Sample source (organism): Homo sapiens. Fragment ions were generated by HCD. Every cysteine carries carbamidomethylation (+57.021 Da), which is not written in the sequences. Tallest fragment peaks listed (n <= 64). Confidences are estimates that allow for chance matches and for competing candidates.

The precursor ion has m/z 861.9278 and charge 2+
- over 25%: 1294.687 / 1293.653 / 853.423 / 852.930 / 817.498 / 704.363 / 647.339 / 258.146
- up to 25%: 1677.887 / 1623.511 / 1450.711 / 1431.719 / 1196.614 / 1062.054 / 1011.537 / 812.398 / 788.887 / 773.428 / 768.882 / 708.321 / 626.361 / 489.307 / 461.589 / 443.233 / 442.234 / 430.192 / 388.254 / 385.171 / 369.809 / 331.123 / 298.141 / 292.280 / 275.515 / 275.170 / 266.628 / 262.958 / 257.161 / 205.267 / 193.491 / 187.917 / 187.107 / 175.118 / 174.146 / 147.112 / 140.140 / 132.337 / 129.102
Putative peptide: VSENPGQTHFHTIQK 99%
Mods: none | Mass error: -4.3 ppm | Intensity explained: 66% | Bond coverage: 12 of 14 | Observed mass: 1721.841 Da
Fragment ions: 647.339 [y11++], 1293.653 [y11], 853.423 [prec-NH3++], 258.146 [y2-NH3], 852.930 [prec-H2O++], 704.363 [y12++], 1011.537 [y8], 275.170 [y2], 1196.614 [y10], 812.398 [y14++], 489.307 [y4], 788.887 [b14++], 626.361 [y5], 298.141 [b3-H2O], 331.123 [int. SEN], 773.428 [y6], 430.192 [b4], 768.882 [y13++], 187.107 [b2], 388.254 [y3], 257.161 [y2-H2O], 129.102 [y1-H2O], 147.112 [y1]